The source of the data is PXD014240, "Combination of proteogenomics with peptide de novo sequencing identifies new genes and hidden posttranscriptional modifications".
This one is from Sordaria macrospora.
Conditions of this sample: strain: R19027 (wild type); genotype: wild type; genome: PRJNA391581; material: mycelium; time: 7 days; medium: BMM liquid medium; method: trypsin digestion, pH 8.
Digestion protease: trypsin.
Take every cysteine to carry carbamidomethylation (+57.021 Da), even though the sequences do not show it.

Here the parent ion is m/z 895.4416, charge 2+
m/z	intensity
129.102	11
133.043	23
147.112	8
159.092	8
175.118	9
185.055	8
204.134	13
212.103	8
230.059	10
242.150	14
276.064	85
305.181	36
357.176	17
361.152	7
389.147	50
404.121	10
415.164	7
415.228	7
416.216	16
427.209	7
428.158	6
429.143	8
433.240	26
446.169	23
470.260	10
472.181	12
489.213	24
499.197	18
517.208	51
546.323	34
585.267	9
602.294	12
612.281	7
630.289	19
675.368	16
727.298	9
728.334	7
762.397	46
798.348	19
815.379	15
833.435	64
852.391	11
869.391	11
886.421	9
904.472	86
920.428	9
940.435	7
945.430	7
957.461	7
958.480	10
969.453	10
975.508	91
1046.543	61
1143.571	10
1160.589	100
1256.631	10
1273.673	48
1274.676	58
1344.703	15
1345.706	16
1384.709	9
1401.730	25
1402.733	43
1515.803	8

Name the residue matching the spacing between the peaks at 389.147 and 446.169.
It works out to 57.022, which fits glycine (G) (residue mass 57.021).

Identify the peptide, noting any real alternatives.
CDLGALNAAAASELQTGK 99%

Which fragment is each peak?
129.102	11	y1-H2O+
133.043	23	a1+
147.112	8	y1+
159.092	8	?
175.118	9	?
185.055	8	?
204.134	13	y2+
212.103	8	?
230.059	10	?
242.150	14	internal-LQ
276.064	85	b2+
305.181	36	y3+
357.176	17	internal-DLGA
361.152	7	a3+
389.147	50	b3+
404.121	10	?
415.164	7	?
415.228	7	y4-H2O+
416.216	16	y4-NH3+
427.209	7	?
428.158	6	b4-H2O+
429.143	8	?
433.240	26	y4+
446.169	23	b4+
470.260	10	?
472.181	12	?
489.213	24	a5+
499.197	18	b5-H2O+
517.208	51	b5+
546.323	34	y5+
585.267	9	?
602.294	12	a6+
612.281	7	b6-H2O+
630.289	19	b6+
675.368	16	y6+
727.298	9	?
728.334	7	?
762.397	46	y7+
798.348	19	b8-NH3+
815.379	15	?
833.435	64	y8+
852.391	11	?
869.391	11	?
886.421	9	?
904.472	86	y9+
920.428	9	?
940.435	7	?
945.430	7	?
957.461	7	?
958.480	10	y10-NH3+
969.453	10	?
975.508	91	y10+
1046.543	61	y11+
1143.571	10	y12-NH3+
1160.589	100	y12+
1256.631	10	?
1273.673	48	y13+
1274.676	58	y13+ iso1
1344.703	15	y14+
1345.706	16	y14+ iso1
1384.709	9	y15-NH3+
1401.730	25	y15+
1402.733	43	?
1515.803	8	?

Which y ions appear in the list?
y1, y2, y3, y4, y5, y6, y7, y8, y9, y10, y11, y12, y13, y14 and y15.

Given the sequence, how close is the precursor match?
Theoretical m/z 895.4411; mass error +0.6 ppm.

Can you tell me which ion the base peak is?
Peak m/z 1160.589 -> y12+: the last 12 residues (NAAAASELQTGK), charge 1+.

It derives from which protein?
Signal recognition particle subunit SRP72 (SMACR_07024, A0A8S9A1F2), residues 346 to 363.